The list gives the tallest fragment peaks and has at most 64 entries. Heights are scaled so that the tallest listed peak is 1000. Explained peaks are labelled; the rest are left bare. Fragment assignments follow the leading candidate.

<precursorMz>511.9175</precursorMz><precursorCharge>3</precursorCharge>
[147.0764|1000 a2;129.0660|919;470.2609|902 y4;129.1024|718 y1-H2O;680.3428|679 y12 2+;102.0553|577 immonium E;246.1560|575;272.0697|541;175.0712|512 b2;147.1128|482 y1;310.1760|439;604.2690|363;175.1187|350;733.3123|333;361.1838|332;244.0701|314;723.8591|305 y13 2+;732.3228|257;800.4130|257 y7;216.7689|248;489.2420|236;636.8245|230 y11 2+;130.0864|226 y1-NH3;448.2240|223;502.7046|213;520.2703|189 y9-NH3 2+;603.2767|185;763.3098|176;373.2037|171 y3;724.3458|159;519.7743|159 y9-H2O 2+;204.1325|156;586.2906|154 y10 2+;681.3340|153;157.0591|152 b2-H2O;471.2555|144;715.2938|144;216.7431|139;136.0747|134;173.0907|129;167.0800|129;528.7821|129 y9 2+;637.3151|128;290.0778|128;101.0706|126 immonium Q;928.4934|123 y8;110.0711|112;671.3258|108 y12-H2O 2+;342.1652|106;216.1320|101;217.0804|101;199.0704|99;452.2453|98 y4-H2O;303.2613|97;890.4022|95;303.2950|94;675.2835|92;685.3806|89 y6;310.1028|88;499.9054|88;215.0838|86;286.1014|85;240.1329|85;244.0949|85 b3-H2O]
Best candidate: SSSTDQKDSKPPEK
Estimated confidence: 0.99
Formula: C62H104N18O27
Calculated monoisotopic mass: 1532.7318 Da
Precursor error: -0.8 ppm
Matched intensity: 47%
Bond coverage: 11 of 13
Protein: Neurofilament heavy polypeptide (NEFH, P12036)
Residues: 997-1010
Protein's organism: Homo sapiens
Neutral mass: 1532.731 Da

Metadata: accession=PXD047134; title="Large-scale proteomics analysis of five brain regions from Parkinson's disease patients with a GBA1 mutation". Material from Homo sapiens was analysed. Conditions of this sample: material: brain tissue; clinical group: idiopathic Parkinson's disease. The protease here was trypsin. Data were collected with HCD fragmentation on Q Exactive HF.